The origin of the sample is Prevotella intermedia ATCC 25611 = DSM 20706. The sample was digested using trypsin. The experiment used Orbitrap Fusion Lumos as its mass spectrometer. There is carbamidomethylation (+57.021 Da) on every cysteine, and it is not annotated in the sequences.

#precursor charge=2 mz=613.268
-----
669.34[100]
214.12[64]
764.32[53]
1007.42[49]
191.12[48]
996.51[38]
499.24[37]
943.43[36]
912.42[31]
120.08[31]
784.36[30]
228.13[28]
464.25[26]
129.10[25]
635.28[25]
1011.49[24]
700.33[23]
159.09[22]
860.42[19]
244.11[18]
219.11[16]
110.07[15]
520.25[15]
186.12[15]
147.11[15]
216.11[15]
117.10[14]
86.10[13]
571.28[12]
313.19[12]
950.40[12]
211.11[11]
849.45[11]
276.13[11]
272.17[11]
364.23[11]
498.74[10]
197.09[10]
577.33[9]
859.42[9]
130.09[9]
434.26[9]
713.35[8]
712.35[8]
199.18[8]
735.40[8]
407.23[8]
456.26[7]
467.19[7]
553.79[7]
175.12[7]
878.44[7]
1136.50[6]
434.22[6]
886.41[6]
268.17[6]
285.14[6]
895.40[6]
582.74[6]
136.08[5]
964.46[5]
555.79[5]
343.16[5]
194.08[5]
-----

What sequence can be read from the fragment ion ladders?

The precursor has m/z 613.268 and charge 2+, which gives a neutral mass of 1224.521 Da.

Series: y; read from: C-terminus; start: water plus a proton (19.018):
y1 175.12: +156.10 = R
y2 272.17: +97.05 = P
y4 520.25: +248.08 = a gap consistent with M(+15.99) + T
y5 635.28: +115.03 = D
y6 764.32: +129.04 = E
y7 950.40: +186.08 = W
y8 1007.42: +57.02 = G
From the final y ion to the full peptide (MH+): 218.11 = a gap consistent with A + F

b ladder, starting at 1.007 for a proton, read from the N-terminus:
b2 219.11: +218.10 = a gap consistent with A + F
b3 276.13: +57.02 = G

From these steps alone: [218.10]GWED[248.08]PR.

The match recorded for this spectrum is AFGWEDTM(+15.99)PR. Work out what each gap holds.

The gap of 218.10 is AF, calculated 218.106.
The gap of 248.08 is TM(+15.99), calculated 248.083.
The whole peptide comes to 1224.523 Da, against 1224.521 measured.

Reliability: 0.99
Fragment matches: 175.12 -> y(1) | 272.17 -> y(2) | 520.25 -> y(4) | 635.28 -> y(5) | 764.32 -> y(6) | 950.40 -> y(7) | 1007.42 -> y(8) | 219.11 -> b(2) | 276.13 -> b(3) | 456.26 -> y(4)-CH4SO | 571.28 -> y(5)-CH4SO | 700.33 -> y(6)-CH4SO | 886.41 -> y(7)-CH4SO | 467.19 -> y(7)-NH3^2 | 943.43 -> y(8)-CH4SO | 191.12 -> a(2) | 120.08 -> immonium F | 159.09 -> immonium W
Further peaks fit a co-eluting peptide: VQFNSAIGPYK/2 at m/z 612.32, with 147.11 -> y(1) | 228.13 -> b(2) | 407.23 -> y(3) | 464.25 -> y(4) | 577.33 -> y(5) | 735.40 -> y(7) | 849.45 -> y(8) | 996.51 -> y(9)